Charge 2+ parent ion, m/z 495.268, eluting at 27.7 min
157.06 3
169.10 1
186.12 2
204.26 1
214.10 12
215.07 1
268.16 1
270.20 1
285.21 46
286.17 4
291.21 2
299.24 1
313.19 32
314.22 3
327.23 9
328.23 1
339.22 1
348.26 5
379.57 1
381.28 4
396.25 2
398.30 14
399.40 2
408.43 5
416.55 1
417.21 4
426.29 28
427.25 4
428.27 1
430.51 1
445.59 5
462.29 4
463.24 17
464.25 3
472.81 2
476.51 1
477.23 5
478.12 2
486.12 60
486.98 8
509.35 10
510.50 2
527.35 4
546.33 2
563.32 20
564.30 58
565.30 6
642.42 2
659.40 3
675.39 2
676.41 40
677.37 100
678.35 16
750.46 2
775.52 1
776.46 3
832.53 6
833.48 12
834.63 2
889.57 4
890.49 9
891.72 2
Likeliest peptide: VGGVLTN[Deamidated]GSGK, 99%
Modified residues: deamidation on N7; Formula: C41H72N12O16; Monoisotopic mass: 988.5189 Da; Explained intensity: 75%; Bond coverage: 8 of 10; Measured neutral mass: 988.521 Da; Residues whose order the peaks leave open: S9-K11
Peak annotations:
157.06  b2+
214.10  b3+
285.21  a4+
291.21  y3+
313.19  b4+
348.26  y4+
398.30  a5+
417.21  y9++
426.29  b5+
427.25  b5+ M+1
463.24  y5+
464.25  y5+ M+1
486.12  prec-H2O++
509.35  b6-H2O+
510.50  b6-H2O+ M+1
527.35  b6+
564.30  y6+
565.30  y6+ M+1
642.42  b7+
659.40  y7-H2O+
677.37  y7+
678.35  y7+ M+1
776.46  y8+
833.48  y9+
834.63  y9+ M+1
890.49  y10+

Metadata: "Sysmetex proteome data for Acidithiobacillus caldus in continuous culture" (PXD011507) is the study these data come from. The sample under study is from Acidithiobacillus caldus. Sample details: strain: DSM 8584; genome: GCF_000175575.2; setting: axenic continuous culture, 38 °C; medium: Mackintosh basal salt medium with 5 mM potassium tetrathionate, pH 2.0. Digest: trypsin. For these measurements the instrument was LTQ Orbitrap Elite and fragmentation was done by CID. Low-resolution MS/MS; allow 0.5 m/z on fragment masses.